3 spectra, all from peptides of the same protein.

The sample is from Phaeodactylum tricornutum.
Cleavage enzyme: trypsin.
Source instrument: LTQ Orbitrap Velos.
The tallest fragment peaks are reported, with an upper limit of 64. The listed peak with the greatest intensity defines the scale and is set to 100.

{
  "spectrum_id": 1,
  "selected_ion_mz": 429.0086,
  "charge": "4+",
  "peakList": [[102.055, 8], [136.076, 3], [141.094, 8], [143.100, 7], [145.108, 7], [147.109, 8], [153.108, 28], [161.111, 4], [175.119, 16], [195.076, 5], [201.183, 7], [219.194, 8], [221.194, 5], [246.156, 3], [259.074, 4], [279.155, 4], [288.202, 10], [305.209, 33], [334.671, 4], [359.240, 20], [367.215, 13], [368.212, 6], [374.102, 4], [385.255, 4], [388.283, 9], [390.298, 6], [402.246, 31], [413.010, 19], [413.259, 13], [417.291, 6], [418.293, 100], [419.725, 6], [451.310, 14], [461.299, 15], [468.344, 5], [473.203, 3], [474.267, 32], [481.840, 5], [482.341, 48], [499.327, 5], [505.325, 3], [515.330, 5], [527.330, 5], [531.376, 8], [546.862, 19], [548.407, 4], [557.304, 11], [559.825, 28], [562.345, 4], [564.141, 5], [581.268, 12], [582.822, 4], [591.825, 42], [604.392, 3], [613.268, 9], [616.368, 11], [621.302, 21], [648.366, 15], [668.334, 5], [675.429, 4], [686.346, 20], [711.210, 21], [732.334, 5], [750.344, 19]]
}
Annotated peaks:
- y1, 175.119
- y2, 288.202
- y3, 359.240
- y4, 474.267
- y5, 621.302
- y6, 750.344
- y7^2+, 591.825
- y8^2+, 648.366
- b1, 418.293
- b2, 531.376
- b3^2+, 482.341
- b4^2+, 546.862
- y5-CH4SO, 557.304
- y6-CH4SO, 686.346
- y6-H2O, 732.334
- y7-CH4SO^2+, 559.825
- y7-H2O^2+, 582.822
- y8-CH4SO^2+, 616.368
- a1, 390.298
- precursor-CH4SO^4+, 413.010
- internal K(itraq8)E, 562.345
- internal IK(itraq8)E, 675.429
- Imm-E, 102.055
- whole tag, 305.209
- precursor-CH4SO^4+ iso1, 413.259
Potential peptides:
#1 (itraq8)-IIK(itraq8)EM(ox)DALR (firm)

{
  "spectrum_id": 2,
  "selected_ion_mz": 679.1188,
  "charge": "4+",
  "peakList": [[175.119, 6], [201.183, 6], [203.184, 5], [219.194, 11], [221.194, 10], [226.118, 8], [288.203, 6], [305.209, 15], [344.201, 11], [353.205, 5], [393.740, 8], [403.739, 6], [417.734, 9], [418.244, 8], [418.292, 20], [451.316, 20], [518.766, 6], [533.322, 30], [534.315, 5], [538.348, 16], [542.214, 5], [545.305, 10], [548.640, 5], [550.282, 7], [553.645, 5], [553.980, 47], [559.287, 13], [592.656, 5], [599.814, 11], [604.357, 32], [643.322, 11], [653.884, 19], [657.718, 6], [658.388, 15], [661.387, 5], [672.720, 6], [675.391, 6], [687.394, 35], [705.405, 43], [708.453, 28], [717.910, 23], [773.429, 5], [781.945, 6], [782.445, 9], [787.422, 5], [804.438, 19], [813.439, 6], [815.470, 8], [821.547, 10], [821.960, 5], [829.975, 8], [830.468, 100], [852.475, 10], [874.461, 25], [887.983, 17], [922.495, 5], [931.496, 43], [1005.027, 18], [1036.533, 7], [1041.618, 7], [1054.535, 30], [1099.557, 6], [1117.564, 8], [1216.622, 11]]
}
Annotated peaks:
- y1, 175.119
- y2, 288.203
- y4, 545.305
- y5, 658.388
- y6, 787.422
- y7, 874.461
- y8^2+, 653.884
- y9^2+, 717.910
- y10^2+, 781.945
- y11^2+, 830.468
- y11^3+, 553.980
- y12^2+, 887.983
- y13^2+, 931.496
- y14^2+, 1005.027
- b1, 418.292
- b2, 533.322
- b3, 604.357
- b4, 705.405
- b5, 852.475
- b7, 1054.535
- y10-NH3^2+, 773.429
- y11-NH3^2+, 821.960
- y13-H2O^2+, 922.495
- b4-H2O, 687.394
- b7-H2O, 1036.533
- internal PQ, 226.118
- y10^2+ iso1, 782.445
Potential peptides:
#1 (itraq8)-IDATFSDPQQK(itraq8)SEIQELR (firm)

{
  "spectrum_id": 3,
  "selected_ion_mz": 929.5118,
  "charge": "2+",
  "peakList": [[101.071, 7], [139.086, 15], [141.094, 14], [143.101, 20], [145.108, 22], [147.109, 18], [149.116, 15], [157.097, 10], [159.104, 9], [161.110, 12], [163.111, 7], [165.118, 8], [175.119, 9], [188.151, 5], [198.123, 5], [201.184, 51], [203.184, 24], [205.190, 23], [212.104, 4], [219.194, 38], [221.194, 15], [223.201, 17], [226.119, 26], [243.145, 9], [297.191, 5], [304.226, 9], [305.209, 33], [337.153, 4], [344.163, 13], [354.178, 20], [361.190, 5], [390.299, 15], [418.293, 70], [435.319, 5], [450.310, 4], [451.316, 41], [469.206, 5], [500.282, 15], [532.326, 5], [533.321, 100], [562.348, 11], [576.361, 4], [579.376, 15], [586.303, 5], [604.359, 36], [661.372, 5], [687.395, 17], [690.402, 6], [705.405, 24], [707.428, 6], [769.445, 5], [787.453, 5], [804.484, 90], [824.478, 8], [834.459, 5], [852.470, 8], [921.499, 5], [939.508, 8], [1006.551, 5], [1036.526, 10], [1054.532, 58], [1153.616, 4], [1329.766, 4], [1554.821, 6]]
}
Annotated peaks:
- y1, 451.316
- y2, 579.376
- y3, 707.428
- y4, 804.484
- y6, 1006.551
- y7, 1153.616
- b1, 418.293
- b2, 533.321
- b3, 604.359
- b4, 705.405
- b5, 852.470
- b6, 939.508
- b7, 1054.532
- y2-NH3, 562.348
- y3-NH3, 690.402
- y4-NH3, 787.453
- b4-H2O, 687.395
- b5-H2O, 834.459
- b6-H2O, 921.499
- b7-H2O, 1036.526
- a1, 390.299
- a3, 576.361
- a5, 824.478
- internal PQ-CO, 198.123
- internal PQ, 226.119
- internal PQQ, 354.178
- Imm-Q, 101.071
- whole tag, 305.209
Potential peptides:
#1 (itraq8)-IDATFSDPQQK(itraq8) (firm)

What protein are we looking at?
Lipoprotein, type 6 (PHATRDRAFT_54971, B7G935).

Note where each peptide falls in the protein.
IDATFSDPQQK (81-91), IDATFSDPQQKSEIQELR (81-98), IIKEMDALR (175-183).

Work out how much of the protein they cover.
27 of 526 amino acid residues (5%).